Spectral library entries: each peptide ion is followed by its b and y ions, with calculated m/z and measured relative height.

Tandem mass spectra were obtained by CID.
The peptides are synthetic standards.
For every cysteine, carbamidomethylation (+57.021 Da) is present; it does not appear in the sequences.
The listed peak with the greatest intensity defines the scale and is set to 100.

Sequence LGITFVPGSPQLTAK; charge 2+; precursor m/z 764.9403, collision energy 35
	1382.768 = 1 <b14>
	1311.731 = 1 <b13>
	1245.684 = 1 <y12>
	1210.683 = 1 <b12>
	1144.636 = 4 <y11>
	1097.599 = 1 <b11>
	997.568 = 14 <y10>
	969.540 = 1 <b10>
	898.499 = 100 <y9>
	872.488 = 2 <b9>
	801.446 = 2 <y8>
	785.456 = 1 <b8>
	744.425 = 1 <y7>
	728.434 = 1 <b7>
	708.398 = 1 <y14^2>
	679.888 = 1 <y13^2>
	657.393 = 2 <y6>
	631.381 = 29 <b6>
	623.346 = 1 <y12^2>
	572.822 = 1 <y11^2>
	560.340 = 1 <y5>
	532.313 = 4 <b5>
	499.287 = 1 <y10^2>
	449.753 = 1 <y9^2>
	432.282 = 1 <y4>
	401.227 = 2 <y8^2>
	385.245 = 1 <b4>
	319.198 = 1 <y3>
	284.197 = 1 <b3>
	218.150 = 1 <y2>

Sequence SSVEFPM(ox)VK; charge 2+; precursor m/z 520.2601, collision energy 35
	952.481 = 1 <y8>
	893.407 = 12 <b8>
	865.449 = 28 <y7>
	794.339 = 2 <b7>
	766.380 = 100 <y6>
	647.304 = 1 <b6>
	637.338 = 90 <y5>
	550.251 = 21 <b5>
	490.269 = 66 <y4>
	476.744 = 5 <y8^2>
	433.228 = 98 <y7^2>
	403.182 = 33 <b4>
	393.217 = 2 <y3>
	383.694 = 1 <y6^2>
	319.173 = 1 <y5^2>
	274.140 = 9 <b3>
	246.181 = 2 <y2>
	245.638 = 1 <y4^2>
	175.071 = 6 <b2>
	147.113 = 1 <y1>

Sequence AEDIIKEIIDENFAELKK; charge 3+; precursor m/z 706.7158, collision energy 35
	1843.932 = 1 <b16>
	1730.848 = 1 <b15>
	1601.806 = 1 <b14>
	1576.858 = 1 <y13>
	1530.769 = 1 <b13>
	1448.763 = 2 <y12>
	1383.700 = 3 <b12>
	1319.721 = 2 <y11>
	1269.657 = 5 <b11>
	1206.636 = 6 <y10>
	1140.615 = 15 <b10>
	1093.552 = 27 <y9>
	1025.588 = 17 <b9>
	1024.052 = 5 <y17^2>
	986.517 = 2 <b17^2>
	978.525 = 13 <y8>
	959.530 = 100 <y16^2>
	922.470 = 1 <b16^2>
	912.504 = 31 <b8>
	902.017 = 25 <y15^2>
	865.928 = 4 <b15^2>
	849.483 = 21 <y7>
	845.475 = 58 <y14^2>
	801.406 = 3 <b14^2>
	799.420 = 14 <b7>
	788.933 = 40 <y13^2>
	765.888 = 10 <b13^2>
	735.440 = 20 <y6>
	724.885 = 8 <y12^2>
	692.354 = 2 <b12^2>
	670.377 = 3 <b6>
	660.364 = 5 <y11^2>
	635.332 = 2 <b11^2>
	603.822 = 10 <y10^2>
	588.372 = 32 <y5>
	570.811 = 3 <b10^2>
	547.280 = 14 <y9^2>
	542.282 = 9 <b5>
	517.334 = 9 <y4>
	513.297 = 1 <b9^2>
	489.766 = 16 <y8^2>
	456.755 = 2 <b8^2>
	429.198 = 13 <b4>
	425.245 = 10 <y7^2>
	400.213 = 1 <b7^2>
	388.292 = 9 <y3>
	368.224 = 2 <y6^2>
	316.114 = 21 <b3>
	275.208 = 3 <y2>
	259.171 = 1 <y4^2>
	201.087 = 3 <b2>